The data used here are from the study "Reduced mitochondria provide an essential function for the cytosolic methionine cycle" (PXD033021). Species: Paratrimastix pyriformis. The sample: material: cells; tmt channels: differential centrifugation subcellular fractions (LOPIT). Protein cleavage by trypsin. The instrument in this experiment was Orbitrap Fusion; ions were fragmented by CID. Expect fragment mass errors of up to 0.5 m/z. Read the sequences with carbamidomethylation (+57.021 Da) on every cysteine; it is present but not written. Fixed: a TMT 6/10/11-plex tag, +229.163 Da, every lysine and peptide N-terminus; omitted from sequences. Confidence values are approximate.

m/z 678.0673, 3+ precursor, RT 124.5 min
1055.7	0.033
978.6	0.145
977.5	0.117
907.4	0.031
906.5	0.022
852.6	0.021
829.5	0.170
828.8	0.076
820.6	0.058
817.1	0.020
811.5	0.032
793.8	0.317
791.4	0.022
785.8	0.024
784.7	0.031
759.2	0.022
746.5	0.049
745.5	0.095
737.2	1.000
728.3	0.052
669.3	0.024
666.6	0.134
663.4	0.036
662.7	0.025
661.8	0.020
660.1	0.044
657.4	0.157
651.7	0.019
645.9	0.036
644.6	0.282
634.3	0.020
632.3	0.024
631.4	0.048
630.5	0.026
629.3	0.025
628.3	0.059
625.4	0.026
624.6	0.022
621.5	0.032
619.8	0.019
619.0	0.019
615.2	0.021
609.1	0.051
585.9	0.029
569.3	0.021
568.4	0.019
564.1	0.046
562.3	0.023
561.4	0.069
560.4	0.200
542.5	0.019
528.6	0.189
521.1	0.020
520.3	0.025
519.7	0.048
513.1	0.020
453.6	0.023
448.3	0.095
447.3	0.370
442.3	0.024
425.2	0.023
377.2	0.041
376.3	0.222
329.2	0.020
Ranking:
* ATLLYDAPNVNALAK, probability 99%
Modifications: only the fixed ones
Chemical formula: C87[13C]8H156N20[15N]2O26
Monoisotopic mass: 2031.1770 Da
Error: +1.5 ppm
Explained intensity: 66%
Bonds covered: 9 of 14
From protein: Narbonolide/10-deoxymethynolide synthase PikA1 (PAPYR_8948, A0ABQ8U9J5)
Residues: 5110-5124
Observed mass: 2031.180 Da
Peptide ends: one end was not made by the enzyme
Order not fixed by the main ion series: A1-L4, P8-V10
Interpreted peaks: {"376.3": "y1", "377.2": "y1 13C", "447.3": "y2", "448.3": "y2 13C", "528.6": "y8^2+", "560.4": "y3", "561.4": "y3 13C", "621.5": "y10^2+", "628.3": "b4", "629.3": "b4 13C", "631.4": "y4", "632.3": "y4 13C", "644.6": "b10^2+", "737.2": "b12^2+", "745.5": "y5", "746.5": "y5 13C", "791.4": "b5", "793.8": "b13^2+", "906.5": "b6", "977.5": "b7", "1055.7": "y8"}